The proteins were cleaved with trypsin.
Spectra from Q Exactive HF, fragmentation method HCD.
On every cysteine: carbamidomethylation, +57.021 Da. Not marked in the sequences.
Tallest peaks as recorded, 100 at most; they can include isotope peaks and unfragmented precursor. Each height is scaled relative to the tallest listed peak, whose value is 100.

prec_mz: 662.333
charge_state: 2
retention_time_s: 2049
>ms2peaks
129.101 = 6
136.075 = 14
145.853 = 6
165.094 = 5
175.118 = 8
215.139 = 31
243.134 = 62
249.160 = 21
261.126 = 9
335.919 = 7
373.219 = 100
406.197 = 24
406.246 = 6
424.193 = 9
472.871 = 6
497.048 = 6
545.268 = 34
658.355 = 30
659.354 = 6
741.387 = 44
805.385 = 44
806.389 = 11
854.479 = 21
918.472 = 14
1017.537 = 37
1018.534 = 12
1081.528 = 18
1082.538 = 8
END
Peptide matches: {"IEYIM[Oxidation]IGDPTR": "99%"}
PTMs: oxidation on M5
Theoretical neutral mass: 1322.6540 Da
Bond coverage: 7 of 10
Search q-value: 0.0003
Neutral mass: 1322.651 Da
Residues the ladder does not order: I1-E2, G7-D8, P9-T10
Marked peaks:
m/z 175.118: y1
m/z 373.219: y3
m/z 545.268: y5
m/z 658.355: y6
m/z 805.385: y7
m/z 918.472: y8
m/z 1081.528: y9
m/z 243.134: b2
m/z 406.197: b3
m/z 741.387: y7-CH4SO
m/z 1017.537: y9-CH4SO
m/z 215.139: a2
m/z 261.126: int. IM[Oxidation]
m/z 136.075: imm(Y)
m/z 659.354: y6 iso1
m/z 806.389: y7 iso1
m/z 1018.534: y9-CH4SO iso1
m/z 1082.538: y9 iso1